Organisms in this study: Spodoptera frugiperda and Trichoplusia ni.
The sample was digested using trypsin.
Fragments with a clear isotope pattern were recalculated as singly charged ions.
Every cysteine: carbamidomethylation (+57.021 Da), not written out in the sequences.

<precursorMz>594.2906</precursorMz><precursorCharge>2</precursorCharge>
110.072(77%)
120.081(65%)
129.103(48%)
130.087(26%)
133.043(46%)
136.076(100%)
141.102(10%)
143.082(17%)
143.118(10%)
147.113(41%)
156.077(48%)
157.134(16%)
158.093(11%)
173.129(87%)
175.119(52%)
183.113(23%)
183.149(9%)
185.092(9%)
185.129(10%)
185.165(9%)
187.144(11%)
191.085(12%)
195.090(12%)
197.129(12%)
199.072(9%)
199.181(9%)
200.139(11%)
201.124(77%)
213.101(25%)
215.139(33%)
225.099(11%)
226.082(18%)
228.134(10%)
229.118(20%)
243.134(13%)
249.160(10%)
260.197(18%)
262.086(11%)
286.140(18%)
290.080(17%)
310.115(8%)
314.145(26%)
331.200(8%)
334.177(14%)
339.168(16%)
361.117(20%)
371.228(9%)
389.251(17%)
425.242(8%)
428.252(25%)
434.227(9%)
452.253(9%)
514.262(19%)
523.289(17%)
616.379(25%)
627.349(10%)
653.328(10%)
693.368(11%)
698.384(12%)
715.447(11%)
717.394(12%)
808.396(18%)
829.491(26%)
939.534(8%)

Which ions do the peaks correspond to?
156.077 y1
213.101 y2
314.145 y3
514.262 y5
627.349 y6
698.384 y7
201.124 b2
195.090 y2-H2O
183.113 b2-H2O
173.129 a2
361.117 int. CEA
110.072 imm. H
133.043 imm. C(cam)

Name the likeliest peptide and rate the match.
SLCEALSLTGH, 99%

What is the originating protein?
Nonsense-mediated mRNA decay factor SMG8 (LOC118269743, A0A9R0D5W7, Spodoptera frugiperda), residues 414 to 424; number of other genes with the same peptide: 2.

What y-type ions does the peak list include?
y1, y2, y3, y5, y6 and y7.

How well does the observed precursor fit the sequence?
The error is +1.2 ppm, given a calculated m/z of 594.2899.

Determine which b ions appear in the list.
b2.